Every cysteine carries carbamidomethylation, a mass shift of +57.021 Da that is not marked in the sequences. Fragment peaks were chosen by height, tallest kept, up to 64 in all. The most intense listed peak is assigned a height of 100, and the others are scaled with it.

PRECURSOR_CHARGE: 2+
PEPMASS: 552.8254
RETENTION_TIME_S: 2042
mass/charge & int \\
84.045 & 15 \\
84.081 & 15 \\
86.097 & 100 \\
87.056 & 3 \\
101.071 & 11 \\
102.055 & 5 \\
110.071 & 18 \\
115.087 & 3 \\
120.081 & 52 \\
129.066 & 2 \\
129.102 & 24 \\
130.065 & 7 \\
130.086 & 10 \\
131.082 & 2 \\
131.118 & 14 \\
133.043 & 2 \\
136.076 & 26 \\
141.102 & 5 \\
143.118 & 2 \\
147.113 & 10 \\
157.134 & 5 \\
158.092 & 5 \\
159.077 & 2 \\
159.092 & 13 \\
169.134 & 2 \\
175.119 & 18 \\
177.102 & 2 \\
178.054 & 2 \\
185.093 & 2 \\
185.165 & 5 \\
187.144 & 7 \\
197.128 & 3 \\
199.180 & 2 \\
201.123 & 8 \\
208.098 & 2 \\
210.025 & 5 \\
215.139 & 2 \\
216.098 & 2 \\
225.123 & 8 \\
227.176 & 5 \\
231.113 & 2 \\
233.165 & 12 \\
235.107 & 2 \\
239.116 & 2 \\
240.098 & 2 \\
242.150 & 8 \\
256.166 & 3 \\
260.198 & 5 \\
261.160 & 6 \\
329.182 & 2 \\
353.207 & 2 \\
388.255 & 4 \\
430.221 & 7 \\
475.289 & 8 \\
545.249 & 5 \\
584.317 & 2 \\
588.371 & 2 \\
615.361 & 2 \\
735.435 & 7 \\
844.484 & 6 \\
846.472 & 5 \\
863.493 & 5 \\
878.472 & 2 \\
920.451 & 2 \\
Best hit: LQQFLSGALK (near certain)
Mods: none | Elemental formula: C51H85N13O14 | Theoretical neutral mass: 1103.6339 Da | Mass error: +2.1 ppm | Explained intensity: 61% | Cleavages seen: 7 of 9 | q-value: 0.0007
Marked peaks: 86.097: imm L/I | 120.081: imm F | 129.102: y1-H2O | 84.081: imm K-NH3 | 84.045: imm Q-NH3 | 233.165: internal-FL-CO | 101.071: imm Q | 147.113: y1 | 130.086: y1-NH3 | 475.289: y5 | 225.123: b2-NH3 | 242.150: b2 | 201.123: internal-LS | 735.435: y7 | 261.160: internal-FL | 260.198: y2 | 846.472: y8-NH3 | 863.493: y8 | 388.255: y4 | 588.371: y6 | 129.066: internal-GA | 216.098: internal-SGA | 329.182: internal-LSGA

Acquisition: Proteolysis: trypsin. For these measurements the instrument was Q Exactive HF and fragmentation was done by HCD.